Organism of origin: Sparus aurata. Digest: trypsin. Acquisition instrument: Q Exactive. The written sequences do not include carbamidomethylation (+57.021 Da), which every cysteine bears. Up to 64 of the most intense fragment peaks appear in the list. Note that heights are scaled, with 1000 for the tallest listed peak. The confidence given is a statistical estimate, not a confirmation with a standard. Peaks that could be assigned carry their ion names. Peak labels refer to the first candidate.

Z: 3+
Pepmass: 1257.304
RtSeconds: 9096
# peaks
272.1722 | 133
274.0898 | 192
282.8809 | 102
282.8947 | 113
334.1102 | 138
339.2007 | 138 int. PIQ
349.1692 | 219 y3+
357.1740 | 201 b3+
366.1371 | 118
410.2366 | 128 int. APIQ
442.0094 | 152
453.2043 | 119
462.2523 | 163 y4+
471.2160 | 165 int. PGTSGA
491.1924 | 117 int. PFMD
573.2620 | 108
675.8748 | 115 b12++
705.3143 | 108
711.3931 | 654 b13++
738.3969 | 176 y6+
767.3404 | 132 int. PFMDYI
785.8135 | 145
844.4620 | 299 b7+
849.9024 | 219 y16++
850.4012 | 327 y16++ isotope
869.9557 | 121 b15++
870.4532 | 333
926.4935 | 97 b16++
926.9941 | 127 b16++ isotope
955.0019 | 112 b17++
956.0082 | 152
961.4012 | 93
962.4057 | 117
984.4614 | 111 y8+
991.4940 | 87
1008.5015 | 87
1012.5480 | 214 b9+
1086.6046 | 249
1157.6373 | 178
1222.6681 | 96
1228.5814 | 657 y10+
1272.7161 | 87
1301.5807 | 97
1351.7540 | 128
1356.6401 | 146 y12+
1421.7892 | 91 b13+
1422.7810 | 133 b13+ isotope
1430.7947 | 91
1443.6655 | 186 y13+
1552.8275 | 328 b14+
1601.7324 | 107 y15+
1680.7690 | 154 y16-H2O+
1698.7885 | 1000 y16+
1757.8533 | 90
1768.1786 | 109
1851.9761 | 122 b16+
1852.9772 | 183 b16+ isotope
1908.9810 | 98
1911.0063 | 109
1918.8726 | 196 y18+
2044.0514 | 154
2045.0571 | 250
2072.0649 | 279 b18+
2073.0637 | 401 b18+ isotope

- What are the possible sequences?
  NELFALRPAPIQAMWLGYPGTSGAPFMDYIISDK
Posterior probability: 0.90
Other contenders: -

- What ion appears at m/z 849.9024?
  m/z 849.9024 = y16++; the last 16 residues (PGTSGAPFMDYIISDK), charge 2+.

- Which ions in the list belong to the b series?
  b3, b7, b9, b12, b13, b14, b15, b16, b17 and b18.

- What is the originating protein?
  UDP-N-acetylglucosamine--peptide N-acetylglucosaminyltransferase 110 kDa subunit (OGT, A0A671W747), residues 663 to 696.